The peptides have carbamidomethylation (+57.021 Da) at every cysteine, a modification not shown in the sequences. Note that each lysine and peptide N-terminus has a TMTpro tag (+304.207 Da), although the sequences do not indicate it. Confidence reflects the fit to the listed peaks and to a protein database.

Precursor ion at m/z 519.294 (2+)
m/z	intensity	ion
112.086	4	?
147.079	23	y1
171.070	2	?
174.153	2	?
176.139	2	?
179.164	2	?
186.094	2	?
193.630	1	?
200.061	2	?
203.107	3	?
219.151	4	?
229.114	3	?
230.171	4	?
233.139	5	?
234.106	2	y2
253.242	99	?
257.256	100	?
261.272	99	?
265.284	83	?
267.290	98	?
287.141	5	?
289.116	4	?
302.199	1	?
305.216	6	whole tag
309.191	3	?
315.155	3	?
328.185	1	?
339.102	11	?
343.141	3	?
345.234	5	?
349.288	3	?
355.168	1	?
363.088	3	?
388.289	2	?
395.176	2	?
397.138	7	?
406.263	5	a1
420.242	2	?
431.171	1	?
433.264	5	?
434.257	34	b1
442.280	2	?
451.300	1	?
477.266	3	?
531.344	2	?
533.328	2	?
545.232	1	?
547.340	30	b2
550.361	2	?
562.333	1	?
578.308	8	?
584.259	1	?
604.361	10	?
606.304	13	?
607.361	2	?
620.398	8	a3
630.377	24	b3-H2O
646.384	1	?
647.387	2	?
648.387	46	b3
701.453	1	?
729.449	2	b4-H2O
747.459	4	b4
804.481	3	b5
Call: ELTVGSQ
P(correct): 98%
Modified residues: only the fixed ones; Formula: C38[13C]7H77N9[15N]2O16; Intensity explained: 23%; Backbone bonds with an ion: 6 of 6; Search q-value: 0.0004; Stretches of unproven order: none

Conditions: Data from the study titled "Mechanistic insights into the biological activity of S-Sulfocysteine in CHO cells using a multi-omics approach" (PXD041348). Taxon: Cricetulus griseus. Conditions of this sample: run type: fraction series; strain: CHO-K1 GS; material: cells; extract: tryptic peptides, high pH reversed-phase fraction; fraction: fraction 1. The peptides come from proteins digested with trypsin. Mass spectrometer: timsTOF Pro.